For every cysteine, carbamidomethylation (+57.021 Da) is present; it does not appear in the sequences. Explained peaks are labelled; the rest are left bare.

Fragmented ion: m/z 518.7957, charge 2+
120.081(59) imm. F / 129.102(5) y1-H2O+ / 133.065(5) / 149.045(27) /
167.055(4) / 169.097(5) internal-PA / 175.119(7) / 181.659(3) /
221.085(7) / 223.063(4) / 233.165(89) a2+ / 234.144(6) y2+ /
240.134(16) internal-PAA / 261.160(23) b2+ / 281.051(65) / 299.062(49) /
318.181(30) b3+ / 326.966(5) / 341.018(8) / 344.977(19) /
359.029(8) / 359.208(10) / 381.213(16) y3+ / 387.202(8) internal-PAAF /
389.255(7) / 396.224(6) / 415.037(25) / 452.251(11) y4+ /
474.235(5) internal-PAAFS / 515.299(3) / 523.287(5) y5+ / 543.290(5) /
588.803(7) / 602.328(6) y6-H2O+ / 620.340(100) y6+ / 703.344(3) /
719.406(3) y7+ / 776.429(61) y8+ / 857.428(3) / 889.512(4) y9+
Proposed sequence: FIGVPAAFSK - very strong, 99%
Mods: none
Chemical formula: C51H77N11O12
Calculated mass: 1035.5753 Da
Mass error: +1.5 ppm
Explained intensity: 62%
Backbone bonds with an ion: 8 of 9
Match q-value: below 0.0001
Taxon: Mycobacterium tuberculosis

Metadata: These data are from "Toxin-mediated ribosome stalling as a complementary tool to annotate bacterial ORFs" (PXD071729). The material is from Mycobacterium tuberculosis H37Rv. The protease here was trypsin. Instrument for these spectra: Orbitrap Eclipse.